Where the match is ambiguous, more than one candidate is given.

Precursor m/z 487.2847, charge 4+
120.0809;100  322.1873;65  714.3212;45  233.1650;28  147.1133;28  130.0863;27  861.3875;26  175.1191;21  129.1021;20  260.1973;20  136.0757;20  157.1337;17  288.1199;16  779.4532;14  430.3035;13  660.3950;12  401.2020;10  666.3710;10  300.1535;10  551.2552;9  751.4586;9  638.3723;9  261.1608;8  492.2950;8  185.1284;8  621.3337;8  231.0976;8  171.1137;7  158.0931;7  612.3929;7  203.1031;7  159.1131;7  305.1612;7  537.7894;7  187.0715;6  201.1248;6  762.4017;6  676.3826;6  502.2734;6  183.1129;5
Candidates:
- IAQRPNVHSALVTEGLIK [strong]
Chemical formula: C86H148N26O25
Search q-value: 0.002
Measured neutral mass: 1945.110 Da
Fragment matches:
120.0809;100 [unknown]  322.1873;65 [y6-NH3 2+]  714.3212;45 [unknown]  233.1650;28 [unknown]  147.1133;28 [y1]  130.0863;27 [y1-NH3]  861.3875;26 [unknown]  175.1191;21 [unknown]  129.1021;20 [y1-H2O]  260.1973;20 [y2]  136.0757;20 [unknown]  157.1337;17 [a2]  288.1199;16 [internal TEG]  779.4532;14 [b7]  430.3035;13 [y4]  660.3950;12 [y6]  401.2020;10 [internal TEGL]  666.3710;10 [unknown]  300.1535;10 [internal EGL]  551.2552;9 [unknown]  751.4586;9 [a7]  638.3723;9 [unknown]  261.1608;8 [unknown]  492.2950;8 [unknown]  185.1284;8 [b2]  621.3337;8 [unknown]  231.0976;8 [unknown]  171.1137;7 [unknown]  158.0931;7 [unknown]  612.3929;7 [unknown]  203.1031;7 [unknown]  159.1131;7 [unknown]  305.1612;7 [unknown]  537.7894;7 [b10 2+]  187.0715;6 [unknown]  201.1248;6 [unknown]  762.4017;6 [unknown]  676.3826;6 [unknown]  502.2734;6 [b9 2+]  183.1129;5 [unknown]

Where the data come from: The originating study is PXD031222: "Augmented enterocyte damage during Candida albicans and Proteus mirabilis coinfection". The study covers Candida albicans and Proteus mirabilis HI4320. Enzyme: trypsin. The instrument used was Q Exactive HF.